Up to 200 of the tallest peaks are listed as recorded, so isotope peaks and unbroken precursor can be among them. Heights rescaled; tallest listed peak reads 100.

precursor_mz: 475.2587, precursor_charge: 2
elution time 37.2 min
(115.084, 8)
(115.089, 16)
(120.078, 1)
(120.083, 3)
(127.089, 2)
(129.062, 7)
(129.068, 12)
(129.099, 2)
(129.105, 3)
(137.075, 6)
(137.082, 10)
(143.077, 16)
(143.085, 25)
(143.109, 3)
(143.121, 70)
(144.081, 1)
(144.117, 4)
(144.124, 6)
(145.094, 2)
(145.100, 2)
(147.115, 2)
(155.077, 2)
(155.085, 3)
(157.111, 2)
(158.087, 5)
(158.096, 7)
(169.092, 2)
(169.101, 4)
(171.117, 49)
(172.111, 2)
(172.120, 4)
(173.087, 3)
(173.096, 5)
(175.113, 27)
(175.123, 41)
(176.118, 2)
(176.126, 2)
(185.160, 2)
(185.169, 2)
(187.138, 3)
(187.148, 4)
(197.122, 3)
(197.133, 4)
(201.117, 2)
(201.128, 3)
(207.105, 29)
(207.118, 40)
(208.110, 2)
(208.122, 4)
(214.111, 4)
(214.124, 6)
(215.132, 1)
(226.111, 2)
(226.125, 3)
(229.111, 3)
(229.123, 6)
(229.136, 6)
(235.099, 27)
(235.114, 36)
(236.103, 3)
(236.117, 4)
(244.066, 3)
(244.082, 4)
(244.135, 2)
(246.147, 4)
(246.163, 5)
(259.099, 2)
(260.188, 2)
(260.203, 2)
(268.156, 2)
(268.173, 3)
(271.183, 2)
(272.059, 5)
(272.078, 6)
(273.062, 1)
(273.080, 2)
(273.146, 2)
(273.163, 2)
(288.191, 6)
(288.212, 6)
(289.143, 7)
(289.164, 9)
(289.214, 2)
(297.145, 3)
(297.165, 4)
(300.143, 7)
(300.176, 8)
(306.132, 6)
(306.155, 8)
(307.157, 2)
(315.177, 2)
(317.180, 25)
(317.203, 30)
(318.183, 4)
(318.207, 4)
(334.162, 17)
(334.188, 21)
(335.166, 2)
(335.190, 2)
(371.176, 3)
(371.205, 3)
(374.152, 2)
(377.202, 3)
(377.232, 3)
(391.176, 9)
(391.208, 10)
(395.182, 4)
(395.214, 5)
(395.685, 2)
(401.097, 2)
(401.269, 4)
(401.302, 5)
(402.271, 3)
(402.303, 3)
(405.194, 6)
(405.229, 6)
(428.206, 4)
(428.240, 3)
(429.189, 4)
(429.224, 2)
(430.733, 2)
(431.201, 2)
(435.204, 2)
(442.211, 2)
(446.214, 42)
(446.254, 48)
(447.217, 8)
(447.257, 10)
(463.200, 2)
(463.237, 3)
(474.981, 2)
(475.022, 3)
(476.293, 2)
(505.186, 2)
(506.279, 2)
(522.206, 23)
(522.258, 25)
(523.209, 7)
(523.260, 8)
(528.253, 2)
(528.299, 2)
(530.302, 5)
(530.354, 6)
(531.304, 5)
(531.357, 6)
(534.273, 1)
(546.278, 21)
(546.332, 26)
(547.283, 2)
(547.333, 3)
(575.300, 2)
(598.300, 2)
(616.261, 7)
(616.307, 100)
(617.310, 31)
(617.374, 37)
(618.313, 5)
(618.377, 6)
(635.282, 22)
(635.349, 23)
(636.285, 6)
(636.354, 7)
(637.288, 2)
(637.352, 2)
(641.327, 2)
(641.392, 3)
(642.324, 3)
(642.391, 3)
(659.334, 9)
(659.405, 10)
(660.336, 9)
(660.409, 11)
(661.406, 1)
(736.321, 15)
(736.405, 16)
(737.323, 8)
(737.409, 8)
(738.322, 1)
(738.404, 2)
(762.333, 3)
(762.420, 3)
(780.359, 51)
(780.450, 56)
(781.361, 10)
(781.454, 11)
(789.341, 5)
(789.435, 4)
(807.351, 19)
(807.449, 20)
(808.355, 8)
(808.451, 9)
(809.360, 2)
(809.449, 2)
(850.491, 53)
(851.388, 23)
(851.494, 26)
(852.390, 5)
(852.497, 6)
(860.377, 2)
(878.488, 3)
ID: VAYAVEAAR 0.99
PTMs: none | Calculated monoisotopic mass: 948.5029 Da | Mass error: -0.0 ppm | Explained intensity: 23%
Fragment assignments: {"175.12": "y1", "246.16": "y2", "317.20": "y3", "446.25": "y4", "273.16": "y5++", "850.49": "y8", "171.12": "b2", "334.19": "b3", "405.23": "b4", "157.11": "y1-H2O", "158.10": "y1-NH3", "229.14": "y2-NH3", "300.18": "y3-NH3", "428.24": "y4-H2O", "429.22": "y4-NH3", "528.30": "y5-NH3", "762.42": "y7-NH3", "143.12": "a2", "377.23": "a4", "144.12": "a2 M+1", "172.12": "b2 M+1", "176.13": "y1 M+1", "318.21": "y3 M+1", "335.19": "b3 M+1", "447.26": "y4 M+1", "851.49": "y8 M+1", "852.50": "y8 M+2"}

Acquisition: Proteins were subjected to digestion with trypsin. Mass spectrometer: Orbitrap Fusion Lumos.